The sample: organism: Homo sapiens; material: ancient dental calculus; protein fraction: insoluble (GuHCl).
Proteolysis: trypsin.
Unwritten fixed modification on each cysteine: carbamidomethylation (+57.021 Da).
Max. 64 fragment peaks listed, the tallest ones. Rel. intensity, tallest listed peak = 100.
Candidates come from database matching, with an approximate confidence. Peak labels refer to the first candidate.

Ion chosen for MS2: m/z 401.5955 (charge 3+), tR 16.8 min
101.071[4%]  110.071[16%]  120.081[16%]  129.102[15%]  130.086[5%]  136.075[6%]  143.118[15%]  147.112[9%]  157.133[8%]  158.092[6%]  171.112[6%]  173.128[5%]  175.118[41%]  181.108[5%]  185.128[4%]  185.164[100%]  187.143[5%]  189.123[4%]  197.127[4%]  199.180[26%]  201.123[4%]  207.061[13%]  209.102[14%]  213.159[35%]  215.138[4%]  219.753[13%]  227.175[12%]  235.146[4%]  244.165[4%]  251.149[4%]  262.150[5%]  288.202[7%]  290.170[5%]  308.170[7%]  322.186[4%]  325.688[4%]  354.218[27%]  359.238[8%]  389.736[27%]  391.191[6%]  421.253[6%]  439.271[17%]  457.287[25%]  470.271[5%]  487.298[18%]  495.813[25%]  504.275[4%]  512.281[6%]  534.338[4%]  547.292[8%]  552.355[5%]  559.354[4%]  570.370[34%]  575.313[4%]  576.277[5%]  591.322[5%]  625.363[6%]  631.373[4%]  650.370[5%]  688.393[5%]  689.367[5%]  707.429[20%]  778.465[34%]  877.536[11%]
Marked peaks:
147.112 y1
244.165 y2
457.287 y4
570.370 y5
707.429 y6
354.218 y6^2
778.465 y7
389.736 y7^2
877.536 y8
439.271 y8^2
495.813 y9^2
552.355 y10^2
213.159 b2
129.102 y1-H2O
130.086 y1-NH3
487.298 y9-NH3^2
185.164 a2
143.118 internal-VA-CO
171.112 internal-VA
181.108 internal-AH-CO
199.180 internal-II-CO
209.102 internal-AH
227.175 internal-II
251.149 internal-HL
308.170 internal-VAH
322.186 internal-AHL
421.253 internal-IVAH
110.071 immonium H
Hits: {"VIIVAHLGRPK": "99%"}
Molecular formula: C56H99N17O12 | Calculated monoisotopic mass: 1201.7659 Da | Error: -1.0 ppm | Matched intensity: 68% | Cleavages seen: 9 of 10 | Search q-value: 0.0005 | Precursor neutral mass: 1201.765 Da